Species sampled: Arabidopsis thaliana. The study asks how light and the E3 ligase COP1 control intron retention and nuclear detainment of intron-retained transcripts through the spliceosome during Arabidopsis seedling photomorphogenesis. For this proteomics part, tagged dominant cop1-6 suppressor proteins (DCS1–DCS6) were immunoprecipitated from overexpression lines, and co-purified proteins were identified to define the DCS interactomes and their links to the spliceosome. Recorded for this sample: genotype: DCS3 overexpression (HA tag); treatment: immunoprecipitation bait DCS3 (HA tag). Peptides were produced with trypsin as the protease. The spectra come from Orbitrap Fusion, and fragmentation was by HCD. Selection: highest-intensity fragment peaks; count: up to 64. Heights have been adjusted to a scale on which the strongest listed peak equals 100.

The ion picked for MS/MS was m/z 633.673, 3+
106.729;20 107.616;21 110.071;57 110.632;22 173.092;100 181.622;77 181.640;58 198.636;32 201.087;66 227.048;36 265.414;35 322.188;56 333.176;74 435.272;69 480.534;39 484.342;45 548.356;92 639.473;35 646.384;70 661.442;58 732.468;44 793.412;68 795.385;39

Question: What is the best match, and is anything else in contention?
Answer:
1. LHALILAENMM[Oxidation]SILGEK | 90%
2. LHALILAENM[Oxidation]MSILGEK | 10%

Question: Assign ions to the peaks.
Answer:
y_3	333.176
y_6	646.384
y_7	793.412
b_3	322.188
b_4	435.272
b_5	548.356
b_6	661.442
b_7	732.468
AE-CO internal	173.092
AE internal	201.087
H immonium	110.071

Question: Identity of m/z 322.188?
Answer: That's b_3 at m/z 322.188, in other words the first 3 residues (LHA), charge 1+.